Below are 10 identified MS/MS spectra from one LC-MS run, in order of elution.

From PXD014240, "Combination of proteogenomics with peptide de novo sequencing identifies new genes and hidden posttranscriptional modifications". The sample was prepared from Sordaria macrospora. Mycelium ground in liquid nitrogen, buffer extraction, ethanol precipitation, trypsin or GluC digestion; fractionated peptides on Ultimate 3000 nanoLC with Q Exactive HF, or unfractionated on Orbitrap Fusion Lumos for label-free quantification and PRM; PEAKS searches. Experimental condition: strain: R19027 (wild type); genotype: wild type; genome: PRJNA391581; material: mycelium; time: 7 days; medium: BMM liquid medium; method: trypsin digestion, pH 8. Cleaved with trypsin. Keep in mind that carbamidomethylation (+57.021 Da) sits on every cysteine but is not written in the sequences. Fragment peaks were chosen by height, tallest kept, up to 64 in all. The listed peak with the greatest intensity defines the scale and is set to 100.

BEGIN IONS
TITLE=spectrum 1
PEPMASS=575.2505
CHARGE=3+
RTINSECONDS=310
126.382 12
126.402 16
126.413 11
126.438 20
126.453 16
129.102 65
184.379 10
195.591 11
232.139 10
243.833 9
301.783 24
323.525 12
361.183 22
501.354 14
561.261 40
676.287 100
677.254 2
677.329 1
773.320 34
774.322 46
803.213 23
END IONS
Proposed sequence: REWEGDM(ox)KDAEEGR [probable]
Mass error: +1.7 ppm | Matched intensity: 41% | Cleavages seen: 5 of 13 | Taxon: Sordaria macrospora
Matched peaks: y2 = 232.139, y3 = 361.183, y5 = 561.261, y6 = 676.287, b6 = 773.320

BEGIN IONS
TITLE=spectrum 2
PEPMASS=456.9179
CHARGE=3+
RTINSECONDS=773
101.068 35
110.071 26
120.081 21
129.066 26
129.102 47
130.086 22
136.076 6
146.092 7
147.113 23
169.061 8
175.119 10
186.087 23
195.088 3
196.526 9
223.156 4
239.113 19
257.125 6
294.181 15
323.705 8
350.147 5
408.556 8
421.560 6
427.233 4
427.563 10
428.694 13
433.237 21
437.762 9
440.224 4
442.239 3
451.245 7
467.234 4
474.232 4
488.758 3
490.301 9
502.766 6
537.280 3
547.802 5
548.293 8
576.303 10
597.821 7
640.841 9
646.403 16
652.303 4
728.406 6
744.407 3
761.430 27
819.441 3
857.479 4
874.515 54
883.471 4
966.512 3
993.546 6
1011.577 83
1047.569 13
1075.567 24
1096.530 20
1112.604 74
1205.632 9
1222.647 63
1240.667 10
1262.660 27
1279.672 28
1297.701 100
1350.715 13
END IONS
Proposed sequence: AGQTHLDRPVFK [secure]
Mass error: +0.6 ppm | Matched intensity: 69% | Cleavages seen: 11 of 11 | Taxon: Sordaria macrospora
Matched peaks: y1 = 147.113, y2 = 294.181, y4 = 490.301, y5 = 646.403, y5²⁺ = 323.705, y6 = 761.430, y7 = 874.515, y7²⁺ = 437.762, y8 = 1011.577, y10 = 1240.667, y11 = 1297.701, y11³⁺ = 433.237, b2 = 129.066, b3 = 257.125, b8²⁺ = 440.224, b9²⁺ = 488.758, b10 = 1075.567, b11 = 1222.647, y1-H2O = 129.102, y1-NH3 = 130.086, y6-NH3 = 744.407, y7-NH3 = 857.479, y9-H2O²⁺ = 547.802, y9-NH3²⁺ = 548.293, y11-H2O = 1279.672, y11-NH3²⁺ = 640.841, b3-H2O = 239.113, a10 = 1047.569, prec-NH3³⁺ = 451.245, int GQ = 186.087, immonium H = 110.071, immonium F = 120.081

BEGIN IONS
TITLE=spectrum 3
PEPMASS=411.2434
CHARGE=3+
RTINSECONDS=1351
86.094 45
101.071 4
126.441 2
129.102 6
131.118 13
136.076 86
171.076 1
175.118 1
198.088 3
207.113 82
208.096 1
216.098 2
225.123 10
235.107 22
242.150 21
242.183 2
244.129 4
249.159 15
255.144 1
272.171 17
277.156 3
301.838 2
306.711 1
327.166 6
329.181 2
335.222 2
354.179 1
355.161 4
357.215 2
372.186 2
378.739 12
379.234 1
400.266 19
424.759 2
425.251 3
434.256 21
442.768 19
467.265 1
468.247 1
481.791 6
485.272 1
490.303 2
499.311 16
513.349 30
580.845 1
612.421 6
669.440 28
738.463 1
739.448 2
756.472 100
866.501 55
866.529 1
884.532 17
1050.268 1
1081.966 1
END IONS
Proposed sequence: AYIQSGVIKPR [secure]
Mass error: -0.1 ppm | Matched intensity: 83% | Cleavages seen: 10 of 10 | Taxon: Sordaria macrospora
Matched peaks: y1 = 175.118, y2 = 272.171, y3 = 400.266, y4 = 513.349, y5 = 612.421, y5²⁺ = 306.711, y6 = 669.440, y6²⁺ = 335.222, y7 = 756.472, y7²⁺ = 378.739, y8 = 884.532, y8²⁺ = 442.768, y9²⁺ = 499.311, y10²⁺ = 580.845, b2 = 235.107, y2-NH3 = 255.144, y7-H2O = 738.463, y7-NH3 = 739.448, y8-NH3²⁺ = 434.256, y9-H2O²⁺ = 490.303, a2 = 207.113, int QS-H2O = 198.088, int QS = 216.098, int IQ = 242.150, int SGV = 244.129, int YI-CO = 249.159, int YI = 277.156, int IQS = 329.181, int SGVI = 357.215, int QSGV = 372.186, immonium L/I = 86.094, immonium Q = 101.071, immonium Y = 136.076

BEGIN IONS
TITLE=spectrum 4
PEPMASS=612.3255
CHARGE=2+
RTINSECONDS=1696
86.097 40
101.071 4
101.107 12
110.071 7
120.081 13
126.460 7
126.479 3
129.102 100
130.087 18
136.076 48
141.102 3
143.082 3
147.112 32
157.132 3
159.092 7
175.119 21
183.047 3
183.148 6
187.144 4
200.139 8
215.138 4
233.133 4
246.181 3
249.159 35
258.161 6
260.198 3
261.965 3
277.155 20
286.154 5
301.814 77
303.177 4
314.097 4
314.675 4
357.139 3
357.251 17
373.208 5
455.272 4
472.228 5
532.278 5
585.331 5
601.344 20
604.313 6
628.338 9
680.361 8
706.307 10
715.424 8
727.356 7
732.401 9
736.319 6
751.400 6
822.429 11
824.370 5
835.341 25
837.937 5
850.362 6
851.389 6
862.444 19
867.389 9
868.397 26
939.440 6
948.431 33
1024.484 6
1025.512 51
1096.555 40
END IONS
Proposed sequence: KAYEFNNPLK [secure]
Mass error: +1.5 ppm | Matched intensity: 36% | Cleavages seen: 6 of 9 | Taxon: Sordaria macrospora
Matched peaks: y1 = 147.112, y2 = 260.198, y3 = 357.251, y5 = 585.331, y6 = 732.401, b2 = 200.139, b7 = 867.389, y1-H2O = 129.102, y1-NH3 = 130.087, b6-NH3 = 736.319, b7-NH3 = 850.362, a1 = 101.107, immonium L/I = 86.097, immonium F = 120.081, immonium Y = 136.076

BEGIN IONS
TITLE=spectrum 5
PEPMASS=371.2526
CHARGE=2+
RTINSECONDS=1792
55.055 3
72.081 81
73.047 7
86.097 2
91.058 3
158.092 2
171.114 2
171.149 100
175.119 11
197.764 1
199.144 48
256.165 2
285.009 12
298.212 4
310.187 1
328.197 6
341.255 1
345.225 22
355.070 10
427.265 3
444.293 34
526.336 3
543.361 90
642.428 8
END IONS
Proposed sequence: VVVVGIR [secure]
Mass error: -0.3 ppm | Matched intensity: 91% | Cleavages seen: 5 of 6 | Taxon: Sordaria macrospora
Matched peaks: y1 = 175.119, y3 = 345.225, y4 = 444.293, y5 = 543.361, y6 = 642.428, b2 = 199.144, b3 = 298.212, y1-NH3 = 158.092, y3-NH3 = 328.197, y4-NH3 = 427.265, y5-NH3 = 526.336, a2 = 171.149, int GI = 171.114, int VVG = 256.165, immonium V = 72.081, immonium L/I = 86.097

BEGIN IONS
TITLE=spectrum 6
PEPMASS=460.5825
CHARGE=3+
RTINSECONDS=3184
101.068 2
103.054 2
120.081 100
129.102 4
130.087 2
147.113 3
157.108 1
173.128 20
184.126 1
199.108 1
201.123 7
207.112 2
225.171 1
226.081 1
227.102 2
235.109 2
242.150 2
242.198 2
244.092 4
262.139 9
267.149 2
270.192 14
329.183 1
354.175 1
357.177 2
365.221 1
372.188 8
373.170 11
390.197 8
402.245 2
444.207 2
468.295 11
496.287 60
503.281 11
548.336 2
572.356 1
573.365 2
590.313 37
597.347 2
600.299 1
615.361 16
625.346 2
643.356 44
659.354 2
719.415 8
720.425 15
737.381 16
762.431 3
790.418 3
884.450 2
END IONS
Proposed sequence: RLPEFFSLQDK [secure]
Mass error: +0.8 ppm | Matched intensity: 89% | Cleavages seen: 9 of 10 | Taxon: Sordaria macrospora
Matched peaks: y1 = 147.113, y2 = 262.139, y3 = 390.197, y4 = 503.281, y5 = 590.313, y6 = 737.381, y7 = 884.450, b2 = 270.192, b3²⁺ = 184.126, b4 = 496.287, b5 = 643.356, b6 = 790.418, y1-H2O = 129.102, y1-NH3 = 130.087, y3-H2O = 372.188, y3-NH3 = 373.170, b5-H2O = 625.346, a2 = 242.198, a4 = 468.295, a5 = 615.361, a6 = 762.431, int SL-CO = 173.128, int PE-CO = 199.108, int SL = 201.123, int FS-CO = 207.112, int PE = 227.102, int FS = 235.109, int LQ = 242.150, int QD = 244.092, int SLQ = 329.183, int LQD = 357.177, int SLQD = 444.207, immonium F = 120.081

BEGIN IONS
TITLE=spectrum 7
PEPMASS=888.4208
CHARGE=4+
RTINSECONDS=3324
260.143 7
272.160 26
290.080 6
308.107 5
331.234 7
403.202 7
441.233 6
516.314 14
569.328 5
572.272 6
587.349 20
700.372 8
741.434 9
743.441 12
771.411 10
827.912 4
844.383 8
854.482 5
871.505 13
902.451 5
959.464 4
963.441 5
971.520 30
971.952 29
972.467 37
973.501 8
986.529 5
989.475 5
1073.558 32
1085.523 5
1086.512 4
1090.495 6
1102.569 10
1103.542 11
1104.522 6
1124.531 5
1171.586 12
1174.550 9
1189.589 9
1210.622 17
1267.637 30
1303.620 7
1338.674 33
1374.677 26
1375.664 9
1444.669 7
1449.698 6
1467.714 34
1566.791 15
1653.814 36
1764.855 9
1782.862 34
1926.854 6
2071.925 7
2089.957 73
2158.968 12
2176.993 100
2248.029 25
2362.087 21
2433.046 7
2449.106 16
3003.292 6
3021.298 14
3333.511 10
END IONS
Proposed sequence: SIAMKPITEMSNASFCESVEAGHSDQGVAGQIAK [secure]
Mass error: +0.1 ppm | Matched intensity: 82% | Cleavages seen: 25 of 33 | Taxon: Sordaria macrospora
Matched peaks: y3 = 331.234, y5 = 516.314, y6 = 587.349, y8 = 743.441, y9 = 871.505, y10 = 986.529, y11 = 1073.558, y12 = 1210.622, y13 = 1267.637, y14 = 1338.674, y15 = 1467.714, y16 = 1566.791, y17 = 1653.814, y18 = 1782.862, y19²⁺ = 971.952, y20 = 2089.957, y21 = 2176.993, y22 = 2248.029, y22²⁺ = 1124.531, y23 = 2362.087, y24 = 2449.106, b3 = 272.160, b4 = 403.202, b7 = 741.434, b9 = 971.520, b10 = 1102.569, b11 = 1189.589, b13 = 1374.677, b32 = 3333.511, y9-NH3 = 854.482, y15-H2O = 1449.698, y18-H2O = 1764.855, y19-NH3²⁺ = 963.441, y20-H2O = 2071.925, y21-H2O = 2158.968, b10-NH3 = 1085.523, b11-H2O = 1171.586, b14-NH3 = 1444.669, int MK = 260.143, int CE = 290.080, int FC = 308.107, int PITE = 441.233, int PITEM = 572.272

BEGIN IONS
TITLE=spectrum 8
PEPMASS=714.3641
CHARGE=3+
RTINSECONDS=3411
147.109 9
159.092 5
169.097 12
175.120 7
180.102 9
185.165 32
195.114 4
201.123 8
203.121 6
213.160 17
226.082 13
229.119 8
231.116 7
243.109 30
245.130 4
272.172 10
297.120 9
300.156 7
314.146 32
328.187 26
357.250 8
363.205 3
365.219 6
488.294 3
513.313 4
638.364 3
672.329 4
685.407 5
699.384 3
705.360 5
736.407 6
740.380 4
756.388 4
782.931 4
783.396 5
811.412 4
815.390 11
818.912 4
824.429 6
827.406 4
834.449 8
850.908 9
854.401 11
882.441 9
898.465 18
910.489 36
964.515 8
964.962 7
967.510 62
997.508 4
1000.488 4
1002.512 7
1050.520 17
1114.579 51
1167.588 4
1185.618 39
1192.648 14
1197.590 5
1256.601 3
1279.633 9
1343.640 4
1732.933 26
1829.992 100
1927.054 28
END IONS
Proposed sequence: VLDLATGQSM(ox)QVAAHDMPIK [secure]
Mass error: +2.2 ppm | Matched intensity: 19% | Cleavages seen: 11 of 19 | Taxon: Sordaria macrospora
Matched peaks: y3 = 357.250, y4 = 488.294, y6 = 740.380, y7 = 811.412, y8 = 882.441, y11 = 1256.601, y12 = 1343.640, y12²⁺ = 672.329, y15²⁺ = 815.390, y16²⁺ = 850.908, y18²⁺ = 964.962, b2 = 213.160, b3 = 328.187, b16²⁺ = 827.406, y15-CH4SO²⁺ = 783.396, y16-CH4SO²⁺ = 818.912, a2 = 185.165

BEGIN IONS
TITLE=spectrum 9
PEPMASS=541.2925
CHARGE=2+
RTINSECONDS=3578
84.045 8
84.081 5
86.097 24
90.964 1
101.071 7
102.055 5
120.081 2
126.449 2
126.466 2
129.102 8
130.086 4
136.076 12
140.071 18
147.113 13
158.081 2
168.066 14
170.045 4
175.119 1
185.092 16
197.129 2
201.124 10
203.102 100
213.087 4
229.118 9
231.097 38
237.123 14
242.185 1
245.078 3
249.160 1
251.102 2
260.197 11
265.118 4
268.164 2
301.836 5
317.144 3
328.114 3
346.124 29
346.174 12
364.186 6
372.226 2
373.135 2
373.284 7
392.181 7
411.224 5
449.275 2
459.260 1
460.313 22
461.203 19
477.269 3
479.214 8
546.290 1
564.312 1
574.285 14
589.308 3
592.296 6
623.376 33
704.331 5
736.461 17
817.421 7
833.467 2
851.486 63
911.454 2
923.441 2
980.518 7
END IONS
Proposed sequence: TEDIYSLLK [secure]
Mass error: +0.1 ppm | Matched intensity: 72% | Cleavages seen: 7 of 8 | Taxon: Sordaria macrospora
Matched peaks: y1 = 147.113, y2 = 260.197, y3 = 373.284, y4 = 460.313, y5 = 623.376, y6 = 736.461, y7 = 851.486, b2 = 231.097, b3 = 346.124, y1-H2O = 129.102, y1-NH3 = 130.086, y2-H2O = 242.185, b2-H2O = 213.087, b3-H2O = 328.114, a2 = 203.102, int SL = 201.124, int DI = 229.118, int ED = 245.078, int YS = 251.102, int IYS-H2O = 346.174, int IYS = 364.186, int DIY = 392.181, int IYSL = 477.269, int DIYS = 479.214, immonium E-H2O = 84.045, immonium K-NH3 = 84.081, immonium L/I = 86.097, immonium E = 102.055, immonium Y = 136.076

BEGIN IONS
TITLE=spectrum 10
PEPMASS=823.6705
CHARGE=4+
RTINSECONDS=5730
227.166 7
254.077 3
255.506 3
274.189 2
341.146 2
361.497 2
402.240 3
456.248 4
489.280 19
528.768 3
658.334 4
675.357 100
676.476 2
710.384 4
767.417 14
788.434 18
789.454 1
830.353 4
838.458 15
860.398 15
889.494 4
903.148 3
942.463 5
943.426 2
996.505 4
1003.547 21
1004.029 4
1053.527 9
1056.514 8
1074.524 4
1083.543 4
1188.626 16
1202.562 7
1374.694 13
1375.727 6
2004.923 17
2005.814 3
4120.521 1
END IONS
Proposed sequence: LINDTSDTLTLVEQTSWWGKNTIWSQVR [probable]
Mass error: -1.3 ppm | Matched intensity: 61% | Cleavages seen: 11 of 27 | Taxon: Sordaria macrospora
Matched peaks: y2 = 274.189, y3 = 402.240, y4 = 489.280, y5 = 675.357, y6 = 788.434, y7 = 889.494, y8 = 1003.547, y10 = 1188.626, b4 = 456.248, b8 = 860.398, b10 = 1074.524, y5-NH3 = 658.334, b10-H2O = 1056.514